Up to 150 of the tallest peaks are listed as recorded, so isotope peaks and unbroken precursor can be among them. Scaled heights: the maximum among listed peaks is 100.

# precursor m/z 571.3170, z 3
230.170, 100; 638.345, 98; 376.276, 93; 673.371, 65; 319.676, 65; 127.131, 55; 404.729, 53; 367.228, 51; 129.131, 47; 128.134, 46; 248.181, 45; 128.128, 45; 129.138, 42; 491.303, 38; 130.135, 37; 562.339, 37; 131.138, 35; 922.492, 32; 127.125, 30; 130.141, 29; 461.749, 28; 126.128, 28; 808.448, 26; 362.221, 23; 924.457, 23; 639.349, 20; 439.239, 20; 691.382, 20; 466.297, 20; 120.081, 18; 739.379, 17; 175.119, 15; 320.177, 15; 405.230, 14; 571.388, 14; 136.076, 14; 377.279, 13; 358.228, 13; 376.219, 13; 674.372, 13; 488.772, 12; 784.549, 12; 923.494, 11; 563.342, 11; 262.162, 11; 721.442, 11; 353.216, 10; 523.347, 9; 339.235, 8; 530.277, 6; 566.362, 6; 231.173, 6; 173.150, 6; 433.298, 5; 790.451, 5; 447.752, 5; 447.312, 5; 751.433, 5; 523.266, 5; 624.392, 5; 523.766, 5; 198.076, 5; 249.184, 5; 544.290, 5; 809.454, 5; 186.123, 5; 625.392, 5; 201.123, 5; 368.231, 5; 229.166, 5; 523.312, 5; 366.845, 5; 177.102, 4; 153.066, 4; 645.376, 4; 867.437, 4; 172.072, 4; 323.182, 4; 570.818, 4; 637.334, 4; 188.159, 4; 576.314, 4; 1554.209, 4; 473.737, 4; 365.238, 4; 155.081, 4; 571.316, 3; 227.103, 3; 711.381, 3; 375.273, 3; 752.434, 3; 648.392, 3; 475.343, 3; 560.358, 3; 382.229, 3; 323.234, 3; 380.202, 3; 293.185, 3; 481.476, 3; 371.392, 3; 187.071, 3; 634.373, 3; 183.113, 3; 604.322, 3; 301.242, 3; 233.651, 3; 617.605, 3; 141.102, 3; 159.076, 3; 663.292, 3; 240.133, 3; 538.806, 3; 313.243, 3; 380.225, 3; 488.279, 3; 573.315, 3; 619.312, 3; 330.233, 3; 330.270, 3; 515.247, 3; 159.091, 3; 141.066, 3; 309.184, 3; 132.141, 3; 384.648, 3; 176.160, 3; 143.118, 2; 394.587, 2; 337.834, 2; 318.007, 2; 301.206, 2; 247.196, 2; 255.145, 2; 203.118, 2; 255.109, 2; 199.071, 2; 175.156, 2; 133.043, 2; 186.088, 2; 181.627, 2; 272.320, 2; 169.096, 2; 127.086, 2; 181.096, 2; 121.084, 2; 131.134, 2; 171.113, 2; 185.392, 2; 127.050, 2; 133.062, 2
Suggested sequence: (tmt)-HVGDLGNVT(fo)ADK(tmt) (0.90)
Monoisotopic mass: 1710.9306 Da | Mass error: -0.9 ppm | Bonds covered: 11 of 11 | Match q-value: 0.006 | Protein: Superoxide dismutase [Cu-Zn] (SOD1, P00441) | Observed mass: 1710.929 Da
Annotated peaks: y1 (376.276) | y2 (491.303) | y3 (562.339) | y4 (691.382) | y5 (790.451) | b1 (367.228) | b2 (466.297) | b2^2 (233.651) | b3^2 (262.162) | b4 (638.345) | b4^2 (319.676) | b5 (751.433) | b5^2 (376.219) | b6 (808.448) | b6^2 (404.729) | b7 (922.492) | b7^2 (461.749) | y4-18 (673.371) | a1 (339.235) | prec^3 (571.316) | internal LG-28 (143.118) | internal AD-28 (159.076) | internal LG (171.113) | internal GN (172.072) | internal AD (187.071) | whole tag (230.170) | reporter ion (126.128) | reporter ion (127.125) | reporter ion (127.131) | reporter ion (128.128) | reporter ion (128.134) | reporter ion (129.131) | reporter ion (129.138) | reporter ion (130.135) | reporter ion (130.141) | reporter ion (131.134) | reporter ion (131.138) | reporter ion+i (132.141) | whole tag+i (231.173) | b4^2+i (320.177) | b1+i (368.231) | y1+i (377.279) | b6^2+i (405.230) | y3+i (563.342) | b4+i (639.349) | y4-18+i (674.372) | b5+i (752.434) | b6+i (809.454) | b7+i (923.494)

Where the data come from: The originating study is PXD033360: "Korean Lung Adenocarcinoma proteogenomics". Material from Homo sapiens was analysed. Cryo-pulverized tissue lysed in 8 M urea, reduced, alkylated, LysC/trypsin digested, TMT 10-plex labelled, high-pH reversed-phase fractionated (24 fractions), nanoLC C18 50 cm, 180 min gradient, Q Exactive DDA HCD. Sample conditions: material: lung tissue; clinical group: never-smoker lung adenocarcinoma without EGFR or ALK alteration; extract: tryptic peptides, high-pH reversed-phase fraction, global proteome; fraction: 15. The proteins underwent trypsin digestion. Instrument and fragmentation method: Q Exactive, HCD.